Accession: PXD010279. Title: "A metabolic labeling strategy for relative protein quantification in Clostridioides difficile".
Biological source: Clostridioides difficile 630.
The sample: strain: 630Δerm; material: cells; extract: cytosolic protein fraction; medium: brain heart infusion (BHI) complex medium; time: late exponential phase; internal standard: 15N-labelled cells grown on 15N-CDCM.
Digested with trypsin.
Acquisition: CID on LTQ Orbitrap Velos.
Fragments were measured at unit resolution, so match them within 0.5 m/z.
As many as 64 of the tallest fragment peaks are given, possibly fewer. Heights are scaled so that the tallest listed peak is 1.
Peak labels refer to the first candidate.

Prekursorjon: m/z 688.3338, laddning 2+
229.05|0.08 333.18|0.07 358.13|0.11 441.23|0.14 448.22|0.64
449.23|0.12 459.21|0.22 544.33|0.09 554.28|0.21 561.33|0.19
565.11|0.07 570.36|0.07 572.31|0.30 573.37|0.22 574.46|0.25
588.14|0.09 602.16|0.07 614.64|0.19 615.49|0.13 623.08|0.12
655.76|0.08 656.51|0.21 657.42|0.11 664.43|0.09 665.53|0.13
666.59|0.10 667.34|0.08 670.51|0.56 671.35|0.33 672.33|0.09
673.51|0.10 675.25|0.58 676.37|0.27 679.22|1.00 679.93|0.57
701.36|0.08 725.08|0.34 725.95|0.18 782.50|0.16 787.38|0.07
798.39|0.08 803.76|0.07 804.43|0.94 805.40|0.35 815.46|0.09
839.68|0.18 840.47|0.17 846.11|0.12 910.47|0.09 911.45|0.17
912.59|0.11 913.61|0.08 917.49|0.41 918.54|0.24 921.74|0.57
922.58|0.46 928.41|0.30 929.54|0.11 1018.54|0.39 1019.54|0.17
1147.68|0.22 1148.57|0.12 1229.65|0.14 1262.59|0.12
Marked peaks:
229.05: b(2)
333.18: y(3)
358.13: b(3)
441.23: b(4)-18
448.22: y(4)
449.23: y(4) 13C
459.21: b(4)
544.33: a(5)
554.28: b(5)-18
561.33: y(5)
572.31: b(5)
574.46: y(10)(2+)
675.25: y(6)
676.37: y(6) 13C
679.22: prec-18(2+)
701.36: b(6)
798.39: b(7)-17
804.43: y(7)
805.40: y(7) 13C
815.46: b(7)
910.47: b(8)-18
911.45: b(8)-17
912.59: b(8)-17 13C
917.49: y(8)
918.54: y(8) 13C
928.41: b(8)
929.54: b(8) 13C
1018.54: y(9)
1019.54: y(9) 13C
1147.68: y(10)
1148.57: y(10) 13C
1229.65: b(11)
1262.59: y(11)
Peptide candidates:
- IDETLENLN(deam)GEK (prob. 0.98)
Share of listed intensity explained: 59%
Cleavages seen: 10 of 11
Source protein: Global transcriptional regulator CodY (codY, Q18BE1)
Residues: 85-96
Observed mass: 1374.653 Da